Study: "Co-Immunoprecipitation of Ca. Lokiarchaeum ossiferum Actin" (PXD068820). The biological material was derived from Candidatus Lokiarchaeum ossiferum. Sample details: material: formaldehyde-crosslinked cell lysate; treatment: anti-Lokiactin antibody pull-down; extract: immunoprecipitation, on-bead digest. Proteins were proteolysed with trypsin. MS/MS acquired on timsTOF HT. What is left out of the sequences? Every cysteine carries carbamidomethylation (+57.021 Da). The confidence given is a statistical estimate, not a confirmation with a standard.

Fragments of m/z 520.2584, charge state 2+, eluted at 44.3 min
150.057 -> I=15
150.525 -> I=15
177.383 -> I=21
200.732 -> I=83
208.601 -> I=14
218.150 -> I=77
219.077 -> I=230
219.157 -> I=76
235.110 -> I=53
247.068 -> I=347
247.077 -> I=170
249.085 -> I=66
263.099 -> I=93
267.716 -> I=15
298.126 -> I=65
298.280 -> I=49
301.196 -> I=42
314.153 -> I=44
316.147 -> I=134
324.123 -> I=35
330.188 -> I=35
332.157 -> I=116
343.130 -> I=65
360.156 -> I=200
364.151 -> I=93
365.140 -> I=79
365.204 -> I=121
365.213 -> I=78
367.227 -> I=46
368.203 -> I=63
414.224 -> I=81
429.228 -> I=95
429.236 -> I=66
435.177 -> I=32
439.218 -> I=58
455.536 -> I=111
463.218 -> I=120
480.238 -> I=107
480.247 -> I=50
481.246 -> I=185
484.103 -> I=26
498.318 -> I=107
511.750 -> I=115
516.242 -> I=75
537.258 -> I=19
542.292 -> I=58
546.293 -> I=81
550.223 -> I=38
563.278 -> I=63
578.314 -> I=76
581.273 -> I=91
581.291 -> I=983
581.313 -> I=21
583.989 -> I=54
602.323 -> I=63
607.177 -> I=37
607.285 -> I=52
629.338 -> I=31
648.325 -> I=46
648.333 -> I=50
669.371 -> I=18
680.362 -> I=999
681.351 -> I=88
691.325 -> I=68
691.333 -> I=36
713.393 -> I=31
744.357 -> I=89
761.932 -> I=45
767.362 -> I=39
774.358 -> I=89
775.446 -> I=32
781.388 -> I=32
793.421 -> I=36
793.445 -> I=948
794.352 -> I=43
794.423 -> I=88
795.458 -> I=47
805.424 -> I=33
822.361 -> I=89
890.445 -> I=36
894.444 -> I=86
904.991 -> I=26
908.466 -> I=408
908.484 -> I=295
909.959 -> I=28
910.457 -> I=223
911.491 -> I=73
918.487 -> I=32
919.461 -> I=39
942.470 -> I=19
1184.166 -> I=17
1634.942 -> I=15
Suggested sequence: MDLVTDFAK (confidence 99%)
Modified residues: none
Elemental formula: C46H74N10O15S
Precursor error: -3.2 ppm
Taxon: Candidatus Lokiarchaeum
Order taken from the database: A8-K9
Labelled peaks: y(2) = 218.150, a(2) = 219.077, b(2) = 247.077, b(3) = 360.156, internal TDF = 364.151, y(3) = 365.213, internal DLVT = 429.236, y(4)-17 = 463.218, y(4) = 480.247, precursor-17(2+) = 511.750, y(5)-18 = 563.278, y(5) = 581.291, y(6) = 680.362, y(7)-18 = 775.446, y(7) = 793.445, b(7) = 822.361, y(8)-18 = 890.445, y(8) = 908.466